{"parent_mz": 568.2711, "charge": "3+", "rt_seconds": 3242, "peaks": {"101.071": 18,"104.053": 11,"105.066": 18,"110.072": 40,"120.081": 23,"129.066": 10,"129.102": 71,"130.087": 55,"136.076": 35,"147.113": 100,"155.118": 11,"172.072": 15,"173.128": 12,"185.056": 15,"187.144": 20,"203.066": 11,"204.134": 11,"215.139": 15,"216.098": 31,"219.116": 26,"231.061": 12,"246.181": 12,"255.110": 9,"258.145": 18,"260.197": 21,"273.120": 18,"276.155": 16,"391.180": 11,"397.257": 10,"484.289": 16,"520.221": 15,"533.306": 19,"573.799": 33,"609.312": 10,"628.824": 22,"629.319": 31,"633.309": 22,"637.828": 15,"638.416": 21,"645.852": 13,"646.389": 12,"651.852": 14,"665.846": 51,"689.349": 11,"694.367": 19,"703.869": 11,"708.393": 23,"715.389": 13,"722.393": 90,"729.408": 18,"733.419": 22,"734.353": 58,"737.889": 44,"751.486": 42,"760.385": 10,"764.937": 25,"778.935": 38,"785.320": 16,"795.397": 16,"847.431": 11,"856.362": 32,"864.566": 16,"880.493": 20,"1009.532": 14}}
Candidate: TMHDSVNALTLEDEK
Certainty: 99%
Modified residues: none
Molecular formula: C70H115N19O28S
Monoisotopic mass: 1701.7880 Da
Precursor mass error: +2.1 ppm
From protein: VPS35 endosomal protein-sorting factor-like (Vps35l, Q8BWQ6)
Position in protein: 616-630
Neutral mass: 1701.791 Da
Order not shown by the fragments: T1-N7
Ion assignments:
| m/z | ion |
|---|---|
| 147.113 | y1 |
| 276.155 | y2 |
| 391.180 | y3 |
| 520.221 | y4 |
| 633.309 | y5 |
| 734.353 | y6 |
| 847.431 | y7 |
| 785.320 | b7 |
| 856.362 | b8 |
| 129.102 | y1-H2O |
| 130.087 | y1-NH3 |
| 258.145 | y2-H2O |
| 104.053 | imm M |
| 110.072 | imm H |

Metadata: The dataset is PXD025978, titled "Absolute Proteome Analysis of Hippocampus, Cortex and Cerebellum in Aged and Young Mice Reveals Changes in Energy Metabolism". The sample was prepared from Mus musculus. Conditions of this sample: strain: C57BL/10J; extract: SDS lysate, MED FASP LysC and trypsin digest. The digest was prepared with trypsin. These are HCD spectra acquired on Q Exactive HF.